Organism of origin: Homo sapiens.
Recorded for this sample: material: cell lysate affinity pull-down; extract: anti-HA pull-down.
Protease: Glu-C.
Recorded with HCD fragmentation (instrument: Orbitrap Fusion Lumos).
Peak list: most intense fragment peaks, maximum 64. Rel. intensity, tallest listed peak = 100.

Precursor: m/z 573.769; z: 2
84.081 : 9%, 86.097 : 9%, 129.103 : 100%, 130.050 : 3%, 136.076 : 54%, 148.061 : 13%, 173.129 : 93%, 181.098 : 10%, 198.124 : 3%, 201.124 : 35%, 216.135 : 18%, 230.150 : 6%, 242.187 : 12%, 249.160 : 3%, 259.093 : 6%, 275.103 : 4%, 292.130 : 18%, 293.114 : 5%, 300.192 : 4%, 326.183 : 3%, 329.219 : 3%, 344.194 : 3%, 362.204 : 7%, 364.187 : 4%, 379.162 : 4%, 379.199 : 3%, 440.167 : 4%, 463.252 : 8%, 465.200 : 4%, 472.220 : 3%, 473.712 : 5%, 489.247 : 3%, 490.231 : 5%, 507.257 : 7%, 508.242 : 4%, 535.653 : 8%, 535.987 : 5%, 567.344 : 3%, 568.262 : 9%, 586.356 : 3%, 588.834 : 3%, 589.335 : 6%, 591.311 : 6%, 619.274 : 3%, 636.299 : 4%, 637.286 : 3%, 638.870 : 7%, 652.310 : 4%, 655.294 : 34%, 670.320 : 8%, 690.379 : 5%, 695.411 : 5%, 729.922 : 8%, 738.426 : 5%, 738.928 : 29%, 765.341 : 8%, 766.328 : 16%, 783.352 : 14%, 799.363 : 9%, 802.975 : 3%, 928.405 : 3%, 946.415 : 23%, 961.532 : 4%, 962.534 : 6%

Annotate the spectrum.
84.081 is Imm-K-NH3, 86.097 is Imm-L/I, 130.050 is y1-H2O, 136.076 is Imm-Y, 148.061 is y1, 173.129 is a2, 198.124 is SK-H2O internal, 201.124 is b2, 216.135 is SK internal, 259.093 is y2-H2O, 275.103 is YE-H2O internal, 292.130 is YQ internal, 293.114 is YE internal, 326.183 is QSK-H2O internal, 344.194 is QSK internal, 364.187 is b3, 379.162 is YQS internal, 379.199 is SKY internal, 440.167 is y3, 465.200 is y7-NH3 2+, 473.712 is y7 2+, 507.257 is YQSK internal, 508.242 is SKYE internal, 568.262 is y4, 637.286 is y5-H2O, 655.294 is y5, 765.341 is y6-H2O, 766.328 is y6-NH3, 783.352 is y6, 928.405 is y7-H2O, 946.415 is y7

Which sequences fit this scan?
SLYQSKYEE (0.99)